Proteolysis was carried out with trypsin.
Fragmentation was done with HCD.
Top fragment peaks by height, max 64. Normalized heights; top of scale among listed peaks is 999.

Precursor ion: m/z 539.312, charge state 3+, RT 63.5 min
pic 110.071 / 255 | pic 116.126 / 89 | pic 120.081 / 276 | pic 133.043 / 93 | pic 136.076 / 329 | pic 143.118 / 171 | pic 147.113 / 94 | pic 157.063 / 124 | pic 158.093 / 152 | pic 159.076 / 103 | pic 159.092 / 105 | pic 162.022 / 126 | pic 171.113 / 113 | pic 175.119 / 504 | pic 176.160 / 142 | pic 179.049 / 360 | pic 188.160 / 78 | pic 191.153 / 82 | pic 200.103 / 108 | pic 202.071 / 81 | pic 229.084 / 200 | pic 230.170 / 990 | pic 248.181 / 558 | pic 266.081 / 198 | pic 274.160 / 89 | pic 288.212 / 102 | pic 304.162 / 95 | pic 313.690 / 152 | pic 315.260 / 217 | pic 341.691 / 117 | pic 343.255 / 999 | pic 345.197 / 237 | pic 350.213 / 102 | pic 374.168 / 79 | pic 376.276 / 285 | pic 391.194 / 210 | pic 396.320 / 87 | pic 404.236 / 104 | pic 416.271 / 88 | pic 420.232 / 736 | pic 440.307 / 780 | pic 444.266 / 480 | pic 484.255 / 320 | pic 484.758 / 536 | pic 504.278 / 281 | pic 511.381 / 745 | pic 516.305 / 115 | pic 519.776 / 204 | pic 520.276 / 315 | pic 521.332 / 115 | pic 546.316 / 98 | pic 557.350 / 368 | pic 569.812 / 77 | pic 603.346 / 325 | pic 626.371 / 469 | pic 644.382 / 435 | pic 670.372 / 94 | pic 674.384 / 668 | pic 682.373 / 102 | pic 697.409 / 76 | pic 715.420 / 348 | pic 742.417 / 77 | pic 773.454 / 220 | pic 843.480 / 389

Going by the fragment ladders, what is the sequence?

With a charge of 3+, the precursor at m/z 539.312 amounts to 1614.914 Da as a neutral molecule.

For the y series, read from the C-terminus and start from water plus a proton (19.018):
y1 175.119: +156.101 = R
y2 304.162: +129.043 = E
y3 391.194: +87.032 = S
y4 504.278: +113.084 = L/I
y5 603.346: +99.068 = V
y6 674.384: +71.038 = A
y7 773.454: +99.070 = V
The last y ion falls 842.47 short of MH+, which corresponds to unidentified residues

b series read N-terminus first; origin at a proton (1.007):
b1 345.197: +344.190 = D with the terminal +229.16
b2 444.266: +99.069 = V
b3 557.350: +113.084 = L/I
b4 644.382: +87.032 = S
b5 715.420: +71.038 = A
b6 843.480: +128.060 = Q

With a calculated mass of 1614.914 Da, (+229.16)-DVISAQVAVISER is the matched peptide. Telling L from I takes more than these masses.

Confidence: 99%
What each peak is: y1-NH3 158.09, y1 175.12, whole tag 230.17, y2 304.16, b1 345.20, y3-NH3 374.17, y3 391.19, a2 416.27, b2 444.27, y4 504.28, b3 557.35, y5 603.35, b4-H2O 626.37, b4 644.38, y6 674.38, b5-H2O 697.41, b5 715.42, y7 773.45, b6 843.48